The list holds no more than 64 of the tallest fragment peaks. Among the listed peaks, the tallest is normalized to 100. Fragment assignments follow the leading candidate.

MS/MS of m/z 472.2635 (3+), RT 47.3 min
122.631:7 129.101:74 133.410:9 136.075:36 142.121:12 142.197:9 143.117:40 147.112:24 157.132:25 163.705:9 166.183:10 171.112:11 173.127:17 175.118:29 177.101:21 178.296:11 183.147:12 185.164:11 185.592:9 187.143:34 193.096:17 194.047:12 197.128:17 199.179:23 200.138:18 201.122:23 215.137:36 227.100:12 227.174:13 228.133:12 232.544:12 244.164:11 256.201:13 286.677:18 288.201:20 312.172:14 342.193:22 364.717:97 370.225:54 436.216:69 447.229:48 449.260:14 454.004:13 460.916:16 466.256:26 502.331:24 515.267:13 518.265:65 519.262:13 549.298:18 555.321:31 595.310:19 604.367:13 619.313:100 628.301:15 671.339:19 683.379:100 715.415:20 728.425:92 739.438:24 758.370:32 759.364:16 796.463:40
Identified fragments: y1 +R at 175.118, y4 +NSA at 447.229, y5 +A at 518.265, y6 +T at 619.313, b1 +(cam)-L at 171.112, b4 +RLD at 555.321, b5 +Q at 683.379, b5(2+) at 342.193, b6 +L at 796.463, b7(2+) +T at 449.260, a1 at 143.117, parent-H2O(3+) at 466.256
Leading candidate: (cam)-LRLDQLTANSAR (prob. 55%) / LRLD(cam)QLTANSAR (prob. 15%) / other (prob. 30%)
Precursor neutral mass: 1413.769 Da

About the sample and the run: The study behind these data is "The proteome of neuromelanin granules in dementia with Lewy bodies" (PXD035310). Species of origin: Homo sapiens. Digestion of the proteins employed trypsin. Instrument: Orbitrap Fusion Lumos (fragmentation by HCD).